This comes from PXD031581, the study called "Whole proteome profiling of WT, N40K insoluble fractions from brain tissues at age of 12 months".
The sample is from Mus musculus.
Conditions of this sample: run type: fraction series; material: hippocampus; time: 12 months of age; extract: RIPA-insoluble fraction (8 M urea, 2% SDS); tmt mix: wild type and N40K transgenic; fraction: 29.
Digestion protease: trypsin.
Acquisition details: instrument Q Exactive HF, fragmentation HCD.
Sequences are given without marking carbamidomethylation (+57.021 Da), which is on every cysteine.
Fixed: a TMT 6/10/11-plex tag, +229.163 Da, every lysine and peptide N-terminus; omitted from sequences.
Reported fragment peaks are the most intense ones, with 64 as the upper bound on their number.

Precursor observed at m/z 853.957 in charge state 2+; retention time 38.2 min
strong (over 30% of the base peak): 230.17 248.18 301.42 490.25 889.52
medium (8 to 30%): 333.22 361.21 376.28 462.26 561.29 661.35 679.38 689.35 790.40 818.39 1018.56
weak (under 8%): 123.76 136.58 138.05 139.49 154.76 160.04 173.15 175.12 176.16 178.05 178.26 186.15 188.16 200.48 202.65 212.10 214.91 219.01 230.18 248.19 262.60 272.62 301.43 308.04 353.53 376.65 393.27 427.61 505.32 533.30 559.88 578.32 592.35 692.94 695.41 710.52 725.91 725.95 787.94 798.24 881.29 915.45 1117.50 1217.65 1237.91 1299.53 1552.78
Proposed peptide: MEAQEPLSSEK
Match confidence: very strong
Next best: none in contention
Chemical formula: C67[13C]8H125N15[15N]2O25S
Backbone bonds with an ion: 10 of 10
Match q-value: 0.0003
Neutral mass: 1705.899 Da
Residues whose order the peaks leave open: none
Assigned peaks: tag ion = 230.17; a1 = 333.22; b1 = 361.21; y1 = 376.28; a2 = 462.26; b2 = 490.25; y2 = 505.32; a3 = 533.30; b3 = 561.29; y3 = 592.35; a4 = 661.35; y4 = 679.38; b4 = 689.35; a5 = 790.40; b5 = 818.39; y6 = 889.52; b6 = 915.45; y7 = 1018.56; y9 = 1217.65